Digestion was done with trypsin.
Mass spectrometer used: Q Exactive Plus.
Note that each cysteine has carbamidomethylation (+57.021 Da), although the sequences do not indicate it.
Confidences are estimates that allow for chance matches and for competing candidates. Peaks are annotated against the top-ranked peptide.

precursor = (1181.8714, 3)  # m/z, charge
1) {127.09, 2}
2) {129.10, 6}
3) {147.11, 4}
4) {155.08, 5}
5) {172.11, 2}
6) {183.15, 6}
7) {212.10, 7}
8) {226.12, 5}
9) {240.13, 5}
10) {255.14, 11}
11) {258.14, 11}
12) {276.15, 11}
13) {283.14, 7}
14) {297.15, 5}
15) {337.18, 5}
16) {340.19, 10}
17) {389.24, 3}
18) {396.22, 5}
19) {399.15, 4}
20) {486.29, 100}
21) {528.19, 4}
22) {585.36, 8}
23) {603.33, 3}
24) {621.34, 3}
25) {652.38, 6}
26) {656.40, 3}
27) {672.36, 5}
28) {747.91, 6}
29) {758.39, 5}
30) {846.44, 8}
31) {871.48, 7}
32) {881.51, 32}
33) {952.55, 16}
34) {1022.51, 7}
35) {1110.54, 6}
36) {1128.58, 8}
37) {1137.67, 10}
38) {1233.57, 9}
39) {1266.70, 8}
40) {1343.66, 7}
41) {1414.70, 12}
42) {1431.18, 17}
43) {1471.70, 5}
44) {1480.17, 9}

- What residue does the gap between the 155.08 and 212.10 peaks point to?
  It works out to 57.02, which fits glycine (G) (residue mass 57.02).

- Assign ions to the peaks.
  147.11 y1+ +K, 276.15 y2+ +E, 389.24 y3+ +L, 486.29 y4+ +P, 585.36 y5+ +V, 656.40 y6+ +A, 881.51 y8+ +PQ, 952.55 y9+ +A, 1137.67 y11+ +GK, 1266.70 y12+ +E, 747.91 y14++ +VE, 155.08 b2+ +GP, 212.10 b3+ +G, 283.14 b4+ +A, 621.34 b8+, 758.39 b9+ +H, 871.48 b10+ +L, 1128.58 b12+ +QE, 1343.66 b14+ +SQ, 1414.70 b15+ +A, 129.10 y1-H2O+, 258.14 y2-H2O+, 603.33 b8-H2O+, 127.09 a2+, 255.14 a4+, 226.12 int PQ, 297.15 int APQ, 340.19 int PLE, 396.22 int PQAV

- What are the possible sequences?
  GPGAPGLAHLQESQAGS[Phospho]DT[Phospho]DVEEGKAPQAVPLEK
Match confidence: highly likely
Could also be: GPGAPGLAHLQES[Phospho]QAGS[Phospho]DTDVEEGKAPQAVPLEK, less likely

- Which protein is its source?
  Mediator of DNA damage checkpoint protein 1 (MDC1, Q14676), residues 360 to 393.